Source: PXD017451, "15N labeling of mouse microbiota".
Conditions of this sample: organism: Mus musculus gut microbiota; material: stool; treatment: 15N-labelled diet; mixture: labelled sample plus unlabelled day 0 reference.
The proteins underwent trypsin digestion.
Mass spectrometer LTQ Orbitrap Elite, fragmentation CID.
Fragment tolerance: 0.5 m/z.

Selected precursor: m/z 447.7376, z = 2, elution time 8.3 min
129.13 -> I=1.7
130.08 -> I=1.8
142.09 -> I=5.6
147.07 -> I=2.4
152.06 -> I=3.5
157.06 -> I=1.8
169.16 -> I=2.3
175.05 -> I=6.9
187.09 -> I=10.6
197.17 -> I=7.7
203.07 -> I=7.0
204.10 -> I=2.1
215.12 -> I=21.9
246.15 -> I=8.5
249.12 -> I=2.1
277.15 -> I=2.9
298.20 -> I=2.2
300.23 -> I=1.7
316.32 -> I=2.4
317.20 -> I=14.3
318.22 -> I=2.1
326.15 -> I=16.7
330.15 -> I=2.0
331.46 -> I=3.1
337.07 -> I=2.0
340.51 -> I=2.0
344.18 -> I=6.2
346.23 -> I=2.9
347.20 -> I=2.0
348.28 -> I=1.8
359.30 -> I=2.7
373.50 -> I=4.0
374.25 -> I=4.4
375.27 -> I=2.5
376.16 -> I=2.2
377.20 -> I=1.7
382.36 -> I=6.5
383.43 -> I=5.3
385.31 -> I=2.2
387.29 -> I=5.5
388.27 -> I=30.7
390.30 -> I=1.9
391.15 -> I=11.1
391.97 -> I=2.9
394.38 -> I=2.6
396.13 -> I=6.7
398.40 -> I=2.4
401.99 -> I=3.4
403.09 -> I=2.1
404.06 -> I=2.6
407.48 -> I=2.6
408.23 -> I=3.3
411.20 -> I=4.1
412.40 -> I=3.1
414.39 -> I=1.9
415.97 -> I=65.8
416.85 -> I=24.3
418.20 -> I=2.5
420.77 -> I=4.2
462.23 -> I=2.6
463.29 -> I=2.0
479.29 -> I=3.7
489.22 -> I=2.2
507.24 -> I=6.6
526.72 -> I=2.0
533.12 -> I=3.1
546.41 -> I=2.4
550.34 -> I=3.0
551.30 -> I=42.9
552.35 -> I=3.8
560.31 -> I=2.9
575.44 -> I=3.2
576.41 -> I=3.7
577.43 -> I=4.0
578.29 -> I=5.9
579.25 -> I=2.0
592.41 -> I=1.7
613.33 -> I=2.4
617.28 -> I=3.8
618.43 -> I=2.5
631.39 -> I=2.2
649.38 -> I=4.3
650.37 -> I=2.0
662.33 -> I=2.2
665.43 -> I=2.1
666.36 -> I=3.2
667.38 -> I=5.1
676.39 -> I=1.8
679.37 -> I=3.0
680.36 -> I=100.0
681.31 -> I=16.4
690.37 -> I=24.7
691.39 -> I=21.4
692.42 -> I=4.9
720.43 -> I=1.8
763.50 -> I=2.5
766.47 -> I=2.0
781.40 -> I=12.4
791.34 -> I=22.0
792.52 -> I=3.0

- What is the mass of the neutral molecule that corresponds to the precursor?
  893.461 Da, i.e. (m/z − 1.00728) × 2.

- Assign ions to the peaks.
  - 175.05: y(1)
- 246.15: y(2)
- 317.20: y(3)
- 388.27: y(4)
- 551.30: y(5)
- 680.36: y(6)
- 781.40: y(7)
- 391.15: y(7)^2
- 215.12: b(2)
- 344.18: b(3)
- 507.24: b(4)
- 578.29: b(5)
- 649.38: b(6)
- 662.33: y(6)-18
- 197.17: b(2)-18
- 326.15: b(3)-18
- 489.22: b(4)-18
- 560.31: b(5)-18
- 631.39: b(6)-18
- 187.09: a(2)
- 552.35: y(5) M+1
- 579.25: b(5) M+1
- 650.37: b(6) M+1
- 681.31: y(6) M+1

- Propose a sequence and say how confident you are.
  LTEYAAAR
Est. probability: 99%
Could also be: nothing close

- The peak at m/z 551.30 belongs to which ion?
  The signal at m/z 551.30 is annotated y(5): the last 5 residues (YAAAR), charge 1+.

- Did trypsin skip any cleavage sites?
  No, none.